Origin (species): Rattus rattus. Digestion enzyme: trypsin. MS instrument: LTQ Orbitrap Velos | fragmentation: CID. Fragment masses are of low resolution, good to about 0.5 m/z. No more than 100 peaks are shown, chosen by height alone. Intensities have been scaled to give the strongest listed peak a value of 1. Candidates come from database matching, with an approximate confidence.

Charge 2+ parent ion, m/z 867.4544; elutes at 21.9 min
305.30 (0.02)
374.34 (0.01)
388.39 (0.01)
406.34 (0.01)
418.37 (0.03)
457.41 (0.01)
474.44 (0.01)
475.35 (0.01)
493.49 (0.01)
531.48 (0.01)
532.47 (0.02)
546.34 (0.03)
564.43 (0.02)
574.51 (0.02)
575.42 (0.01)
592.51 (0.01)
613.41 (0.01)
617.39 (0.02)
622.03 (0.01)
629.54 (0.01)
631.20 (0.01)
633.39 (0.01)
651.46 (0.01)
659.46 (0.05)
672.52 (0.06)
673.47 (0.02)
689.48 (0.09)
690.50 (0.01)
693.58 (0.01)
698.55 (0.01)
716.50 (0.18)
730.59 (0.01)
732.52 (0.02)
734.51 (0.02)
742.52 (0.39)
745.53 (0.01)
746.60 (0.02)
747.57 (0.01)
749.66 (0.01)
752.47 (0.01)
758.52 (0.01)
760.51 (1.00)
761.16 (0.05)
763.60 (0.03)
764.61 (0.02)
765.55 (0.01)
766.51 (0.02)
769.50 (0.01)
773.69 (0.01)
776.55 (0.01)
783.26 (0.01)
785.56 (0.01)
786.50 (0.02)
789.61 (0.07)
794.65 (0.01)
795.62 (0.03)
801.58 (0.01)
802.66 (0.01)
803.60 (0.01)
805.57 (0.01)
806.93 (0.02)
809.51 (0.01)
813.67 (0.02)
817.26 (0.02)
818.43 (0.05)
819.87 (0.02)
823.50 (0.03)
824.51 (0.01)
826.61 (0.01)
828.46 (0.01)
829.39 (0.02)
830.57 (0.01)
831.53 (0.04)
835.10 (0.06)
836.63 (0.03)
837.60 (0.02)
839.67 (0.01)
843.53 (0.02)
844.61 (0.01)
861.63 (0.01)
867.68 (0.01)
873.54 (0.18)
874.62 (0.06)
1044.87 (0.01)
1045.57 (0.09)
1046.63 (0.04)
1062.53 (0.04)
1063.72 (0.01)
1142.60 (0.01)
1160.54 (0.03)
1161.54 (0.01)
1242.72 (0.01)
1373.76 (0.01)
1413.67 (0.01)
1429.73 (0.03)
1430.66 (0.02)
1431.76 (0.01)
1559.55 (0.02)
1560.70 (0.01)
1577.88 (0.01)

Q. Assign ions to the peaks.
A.
* 873.54 = y8
* 1045.57 = y10
* 1160.54 = y11
* 418.37 = b1
* 689.48 = b3
* 746.60 = b4
* 1062.53 = b7
* 843.53 = b5-H2O
* 546.34 = a2
* 690.50 = b3 M+1
* 747.57 = b4 M+1
* 874.62 = y8 M+1
* 1046.63 = y10 M+1
* 1063.72 = b7 M+1
* 1161.54 = y11 M+1

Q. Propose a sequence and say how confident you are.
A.
* (+304.21)-LRDGDSNPTLGER: 99%

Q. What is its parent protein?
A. Huntingtin (Htt, P51111, Rattus norvegicus), residues 1685 to 1697.

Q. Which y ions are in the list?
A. y8, y10 and y11.